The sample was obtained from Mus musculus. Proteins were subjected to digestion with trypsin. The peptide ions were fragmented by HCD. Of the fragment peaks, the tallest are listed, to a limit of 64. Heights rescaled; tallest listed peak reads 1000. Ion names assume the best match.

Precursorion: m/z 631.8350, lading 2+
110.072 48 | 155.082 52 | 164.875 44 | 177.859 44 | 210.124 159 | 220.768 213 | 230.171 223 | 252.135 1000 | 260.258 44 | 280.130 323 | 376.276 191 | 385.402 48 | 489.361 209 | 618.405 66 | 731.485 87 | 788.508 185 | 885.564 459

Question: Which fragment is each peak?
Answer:
- 155.082: int. PG
- 230.171: tag ion
- 252.135: int. PPG
- 280.130: b3-H3PO4
- 376.276: y1
- 489.361: y2
- 618.405: y3
- 731.485: y4
- 788.508: y5
- 885.564: y6

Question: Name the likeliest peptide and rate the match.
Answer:
  (ac)-AS(ph)PPGLELK(tmt) [99%]

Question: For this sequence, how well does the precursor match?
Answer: Theory gives m/z 631.8334; the error is then +2.6 ppm.

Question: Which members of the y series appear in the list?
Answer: y1, y2, y3, y4, y5 and y6.

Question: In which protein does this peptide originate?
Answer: Transmembrane protein 74B (Tmem74b, Q8BRL3), residues 61 to 69.